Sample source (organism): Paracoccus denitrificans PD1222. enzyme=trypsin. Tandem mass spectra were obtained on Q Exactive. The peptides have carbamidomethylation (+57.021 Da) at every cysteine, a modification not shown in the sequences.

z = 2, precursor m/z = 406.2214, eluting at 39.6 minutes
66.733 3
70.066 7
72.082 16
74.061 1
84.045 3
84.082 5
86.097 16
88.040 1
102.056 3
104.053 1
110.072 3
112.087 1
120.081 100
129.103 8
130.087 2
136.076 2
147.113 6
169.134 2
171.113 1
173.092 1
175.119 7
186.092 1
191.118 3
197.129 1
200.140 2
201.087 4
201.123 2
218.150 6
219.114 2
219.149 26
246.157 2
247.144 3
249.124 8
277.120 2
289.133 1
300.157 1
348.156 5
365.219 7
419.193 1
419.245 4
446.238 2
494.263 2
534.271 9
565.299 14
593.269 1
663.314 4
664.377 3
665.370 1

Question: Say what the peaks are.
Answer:
147.11 → y1
218.15 → y2
365.22 → y3
494.26 → y4
565.30 → y5
247.14 → b2
129.10 → y1-H2O
130.09 → y1-NH3
200.14 → y2-H2O
201.12 → y2-NH3
219.15 → a2
171.11 → int VA
173.09 → int AE-CO
191.12 → int FA-CO
201.09 → int AE
219.11 → int FA
249.12 → int EF-CO
277.12 → int EF
300.16 → int VAE
348.16 → int AEF
419.19 → int AEFA
72.08 → imm V
84.05 → imm E-H2O
84.08 → imm K-NH3
102.06 → imm E
120.08 → imm F

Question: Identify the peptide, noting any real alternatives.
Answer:
1. FVAEFAK, 99%